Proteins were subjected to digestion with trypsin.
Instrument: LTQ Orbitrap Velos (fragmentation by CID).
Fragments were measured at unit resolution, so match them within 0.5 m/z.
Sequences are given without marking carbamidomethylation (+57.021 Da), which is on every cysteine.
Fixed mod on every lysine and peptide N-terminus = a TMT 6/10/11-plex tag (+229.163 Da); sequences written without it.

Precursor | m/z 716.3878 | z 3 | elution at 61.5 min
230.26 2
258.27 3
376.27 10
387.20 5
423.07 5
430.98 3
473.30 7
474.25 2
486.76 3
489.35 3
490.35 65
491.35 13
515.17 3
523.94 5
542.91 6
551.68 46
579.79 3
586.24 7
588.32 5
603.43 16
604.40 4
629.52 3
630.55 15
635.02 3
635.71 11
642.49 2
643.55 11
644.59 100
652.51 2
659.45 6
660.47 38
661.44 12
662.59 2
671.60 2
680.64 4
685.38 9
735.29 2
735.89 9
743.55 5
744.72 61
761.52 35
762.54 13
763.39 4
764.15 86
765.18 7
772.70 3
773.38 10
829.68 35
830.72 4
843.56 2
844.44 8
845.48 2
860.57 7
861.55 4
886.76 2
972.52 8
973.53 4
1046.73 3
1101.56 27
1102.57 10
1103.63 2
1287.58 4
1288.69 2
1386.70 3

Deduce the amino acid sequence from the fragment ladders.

For the precursor at m/z 716.3878 in charge state 3+, the neutral mass is 2146.142 Da.

Series: y; read from: C-terminus; start: water plus a proton (19.018):
y1 376.27: +357.25 = K(+229.16)
y2 490.35: +114.08 = N
y3 603.43: +113.08 = L/I
y4 660.47: +57.04 = G
y5 761.52: +101.05 = T
y6 860.57: +99.05 = V
y7 1046.73: +186.16 = W
Spacing between the final y ion and MH+: 1100.42 = a gap of unknown composition

From a start of one proton (1.007), the b ions read from the N-terminal end:
b ion 659.45: +658.44 = a gap of unknown composition
b ion 773.38: +113.93 = N
b ion 844.44: +71.06 = A
b ion 972.52: +128.08 = Q
b ion 1101.56: +129.04 = E
b ion 1287.58: +186.02 = W
b ion 1386.70: +99.12 = V

What the steps support is [gap 658.44]NAQEWVTGLNK; they leave the rest open. Read L as L or I.

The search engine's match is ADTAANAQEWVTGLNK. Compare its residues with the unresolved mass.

[TMT6plex]-ADTAA weighs 658.349, for the gap of 658.44.
Whole peptide: calculated 2146.142 Da, measured 2146.142.

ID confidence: 99%
Marked peaks:
m/z 376.27: y1
m/z 430.98: y6²⁺
m/z 473.30: y2-NH3
m/z 474.25: y2-NH3 iso1
m/z 486.76: b8²⁺
m/z 489.35: a3
m/z 490.35: y2
m/z 491.35: y2 iso1
m/z 523.94: y7²⁺
m/z 551.68: b9²⁺
m/z 603.43: y3
m/z 604.40: y3 iso1
m/z 635.71: b10-H2O²⁺ or b10-NH3²⁺
m/z 644.59: b10²⁺
m/z 652.51: y9²⁺
m/z 659.45: b5
m/z 660.47: y4
m/z 661.44: y4 iso1
m/z 743.55: y5-H2O
m/z 744.72: b12²⁺ or y11²⁺
m/z 761.52: y5
m/z 762.54: y5 iso1
m/z 764.15: b13-H2O²⁺
m/z 773.38: b6
m/z 829.68: b14²⁺
m/z 843.56: y6-NH3
m/z 844.44: b7
m/z 845.48: b7 iso1
m/z 860.57: y6
m/z 861.55: y6 iso1
m/z 972.52: b8
m/z 973.53: b8 iso1
m/z 1046.73: y7
m/z 1101.56: b9
m/z 1102.57: b9 iso1
m/z 1287.58: b10
m/z 1288.69: b10 iso1
m/z 1386.70: b11